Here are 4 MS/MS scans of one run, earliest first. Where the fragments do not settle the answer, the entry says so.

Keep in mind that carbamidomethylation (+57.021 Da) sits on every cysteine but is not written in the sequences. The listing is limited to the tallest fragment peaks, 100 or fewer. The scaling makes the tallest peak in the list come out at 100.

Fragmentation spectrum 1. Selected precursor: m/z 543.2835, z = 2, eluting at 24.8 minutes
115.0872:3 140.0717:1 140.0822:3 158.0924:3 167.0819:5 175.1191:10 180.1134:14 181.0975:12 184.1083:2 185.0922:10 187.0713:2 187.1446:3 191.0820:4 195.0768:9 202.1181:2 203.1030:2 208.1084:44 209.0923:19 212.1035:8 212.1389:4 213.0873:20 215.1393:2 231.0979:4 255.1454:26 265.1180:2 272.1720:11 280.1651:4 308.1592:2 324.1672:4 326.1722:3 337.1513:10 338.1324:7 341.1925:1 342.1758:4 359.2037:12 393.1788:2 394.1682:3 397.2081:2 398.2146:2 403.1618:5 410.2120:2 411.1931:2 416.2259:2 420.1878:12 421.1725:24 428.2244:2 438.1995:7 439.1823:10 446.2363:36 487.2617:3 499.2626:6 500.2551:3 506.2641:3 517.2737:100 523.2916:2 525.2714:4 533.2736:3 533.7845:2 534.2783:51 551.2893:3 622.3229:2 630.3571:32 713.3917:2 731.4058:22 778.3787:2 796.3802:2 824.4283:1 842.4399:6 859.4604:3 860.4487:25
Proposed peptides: {"QPQ[+0.9840]TLASSPR": 0.90, "Q[+0.9840]PQTLASSPR": 0.10}
Positional isomers that this scan does not fully resolve.
PTMs: deamidation on Q3 | Precursor error: +1.1 ppm | Taxon: Homo sapiens
Peak assignments for the leading candidate: 175.1191 = y1, 272.1720 = y2, 359.2037 = y3, 446.2363 = y4, 517.2737 = y5, 630.3571 = y6, 731.4058 = y7, 860.4487 = y8, 158.0924 = y1-NH3, 255.1454 = y2-NH3, 341.1925 = y3-H2O, 342.1758 = y3-NH3, 428.2244 = y4-H2O, 499.2626 = y5-H2O, 713.3917 = y7-H2O, 842.4399 = y8-H2O, 208.1084 = b2-H2O, 209.0923 = b2-NH3, 337.1513 = b3-H2O, 338.1324 = b3-NH3, 438.1995 = b4-H2O, 439.1823 = b4-NH3, 622.3229 = b6-H2O, 796.3802 = b8-H2O, 534.2783 = precursor-H2O++, 167.0819 = internal SP-H2O, 185.0922 = internal SP, 187.1446 = internal TL-CO, 203.1030 = internal Q[+0.9840]T-CO, 213.0873 = internal Q[+0.9840]T-H2O, 215.1393 = internal TL, 231.0979 = internal Q[+0.9840]T

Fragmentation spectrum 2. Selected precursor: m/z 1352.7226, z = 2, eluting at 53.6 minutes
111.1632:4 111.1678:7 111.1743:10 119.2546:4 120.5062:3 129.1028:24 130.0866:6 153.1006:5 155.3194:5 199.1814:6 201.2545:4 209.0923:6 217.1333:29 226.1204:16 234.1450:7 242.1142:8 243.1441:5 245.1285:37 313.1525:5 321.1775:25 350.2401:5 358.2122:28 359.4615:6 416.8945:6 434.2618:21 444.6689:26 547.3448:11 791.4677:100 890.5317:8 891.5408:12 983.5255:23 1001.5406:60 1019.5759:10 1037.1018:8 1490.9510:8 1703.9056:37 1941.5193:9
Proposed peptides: {"LLSATSNKWPMGGSGVVEVPFLLSSK": 0.90}
PTMs: none | Precursor error: +0.0 ppm | Taxon: Homo sapiens
Peak assignments: 234.1450 = y2, 321.1775 = y3, 434.2618 = y4, 547.3448 = y5, 791.4677 = y7, 890.5317 = y8, 1019.5759 = y9, 1703.9056 = y17, 1001.5406 = b9, 129.1028 = y1-H2O, 130.0866 = y1-NH3, 983.5255 = b9-H2O, 199.1814 = a2, 217.1333 = internal PF-CO, 243.1441 = internal NK, 245.1285 = internal PF, 358.2122 = internal PFL

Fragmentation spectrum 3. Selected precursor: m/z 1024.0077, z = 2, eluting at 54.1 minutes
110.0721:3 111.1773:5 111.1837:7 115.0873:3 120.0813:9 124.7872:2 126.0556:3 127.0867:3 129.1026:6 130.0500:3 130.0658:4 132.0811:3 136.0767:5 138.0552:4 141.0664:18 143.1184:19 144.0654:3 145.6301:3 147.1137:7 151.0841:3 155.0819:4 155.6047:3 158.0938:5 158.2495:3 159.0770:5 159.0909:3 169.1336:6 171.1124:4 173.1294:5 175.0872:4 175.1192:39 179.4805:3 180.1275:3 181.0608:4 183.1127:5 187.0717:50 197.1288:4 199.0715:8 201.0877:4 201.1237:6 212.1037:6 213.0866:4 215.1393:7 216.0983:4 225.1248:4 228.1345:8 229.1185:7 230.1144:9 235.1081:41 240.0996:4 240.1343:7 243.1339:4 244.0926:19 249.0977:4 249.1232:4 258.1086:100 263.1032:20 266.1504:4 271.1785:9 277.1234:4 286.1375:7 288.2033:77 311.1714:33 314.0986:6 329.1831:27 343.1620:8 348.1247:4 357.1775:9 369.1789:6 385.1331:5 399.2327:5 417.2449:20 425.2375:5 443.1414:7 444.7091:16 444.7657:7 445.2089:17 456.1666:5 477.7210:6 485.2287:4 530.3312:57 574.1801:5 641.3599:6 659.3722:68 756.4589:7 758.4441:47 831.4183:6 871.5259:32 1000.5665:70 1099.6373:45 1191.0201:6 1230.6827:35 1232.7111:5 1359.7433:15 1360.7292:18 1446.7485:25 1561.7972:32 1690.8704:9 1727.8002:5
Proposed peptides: {"ADAVQDSEMVELVELEIR isolated at M+1": 0.90}
PTMs: none | Taxon: Homo sapiens
Peak assignments: 175.1192 = y1, 288.2033 = y2, 417.2449 = y3, 530.3312 = y4, 659.3722 = y5, 758.4441 = y6, 871.5259 = y7, 1000.5665 = y8, 1099.6373 = y9, 1230.6827 = y10, 1446.7485 = y12, 187.0717 = b2, 258.1086 = b3, 357.1775 = b4, 158.0938 = y1-NH3, 271.1785 = y2-NH3, 399.2327 = y3-H2O, 641.3599 = y5-H2O, 240.0996 = b3-H2O, 159.0770 = a2, 230.1144 = a3, 329.1831 = a4, 143.1184 = internal AV-CO, 171.1124 = internal AV, 201.1237 = internal VE-CO, 215.1393 = internal EL-CO, 216.0983 = internal QD-CO, 225.1248 = internal EL-H2O, 228.1345 = internal VQ, 229.1185 = internal VE, 243.1339 = internal EL, 244.0926 = internal QD, 286.1375 = internal DAV, 343.1620 = internal VQD, 348.1247 = internal SEM

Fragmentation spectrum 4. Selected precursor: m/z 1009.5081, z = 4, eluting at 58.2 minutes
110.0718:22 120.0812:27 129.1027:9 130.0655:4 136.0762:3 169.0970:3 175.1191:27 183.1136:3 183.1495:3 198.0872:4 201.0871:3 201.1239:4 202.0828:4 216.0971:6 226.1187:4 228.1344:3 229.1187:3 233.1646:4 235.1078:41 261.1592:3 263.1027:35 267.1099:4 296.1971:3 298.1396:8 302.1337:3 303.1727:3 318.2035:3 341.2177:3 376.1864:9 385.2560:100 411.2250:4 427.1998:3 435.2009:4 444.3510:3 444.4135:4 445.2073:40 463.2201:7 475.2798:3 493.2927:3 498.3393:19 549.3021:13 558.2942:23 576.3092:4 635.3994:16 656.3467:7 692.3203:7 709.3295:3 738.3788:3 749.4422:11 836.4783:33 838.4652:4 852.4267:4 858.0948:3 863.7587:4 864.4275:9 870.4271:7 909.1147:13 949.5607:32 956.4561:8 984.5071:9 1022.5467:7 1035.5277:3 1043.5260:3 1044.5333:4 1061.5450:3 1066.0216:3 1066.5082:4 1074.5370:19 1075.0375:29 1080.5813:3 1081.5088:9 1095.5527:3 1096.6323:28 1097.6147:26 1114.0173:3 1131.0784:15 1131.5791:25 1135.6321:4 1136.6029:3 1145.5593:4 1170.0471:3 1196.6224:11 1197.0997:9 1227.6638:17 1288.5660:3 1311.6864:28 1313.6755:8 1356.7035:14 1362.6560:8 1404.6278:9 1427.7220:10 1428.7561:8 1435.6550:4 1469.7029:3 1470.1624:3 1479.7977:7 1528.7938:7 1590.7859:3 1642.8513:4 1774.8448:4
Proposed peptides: {"KNLHNMVFIVDPAHETTAELMN[+0.9840]TAEMFLSNHIPLR": 0.75, "KNLHNMVFIVDPAHETTAELMNTAEMFLSNHIPLR isolated at M+1": 0.20}
The 1 Da shift has two readings: isotope or deamidation.
Taxon: Homo sapiens
Peak assignments for the leading candidate: 175.1191 = y1, 385.2560 = y3, 498.3393 = y4, 635.3994 = y5, 318.2035 = y5++, 749.4422 = y6, 836.4783 = y7, 949.5607 = y8, 475.2798 = y8++, 1096.6323 = y9, 1227.6638 = y10, 1356.7035 = y11, 1427.7220 = y12, 1528.7938 = y13, 1774.8448 = y15, 1044.5333 = y18++, 1145.5593 = y20++, 1362.6560 = y24++, 1469.7029 = y26++, 493.2927 = b4, 738.3788 = b6, 984.5071 = b8, 549.3021 = b9++, 1311.6864 = b11, 656.3467 = b11++, 1479.7977 = b13, 1074.5370 = b19++, 1131.0784 = b20++, 1470.1624 = b26++, 1035.5277 = y18-H2O++, 1590.7859 = y28-H2O++, 226.1187 = b2-NH3, 1080.5813 = b9-NH3, 864.4275 = b15-H2O++, 1066.0216 = b19-NH3++, 169.0970 = internal PA, 183.1136 = internal LS-H2O, 201.0871 = internal AE, 201.1239 = internal LS, 202.0828 = internal SN, 228.1344 = internal NL, 233.1646 = internal FI-CO, 261.1592 = internal FI, 267.1099 = internal HE, 302.1337 = internal TAE, 435.2009 = internal PAHE, 110.0718 = immonium H, 120.0812 = immonium F, 1075.0375 = b19++ isotope, 1131.5791 = b20++ isotope

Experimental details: Material from Homo sapiens was analysed. The peptides result from digestion with trypsin. Fragmented by HCD.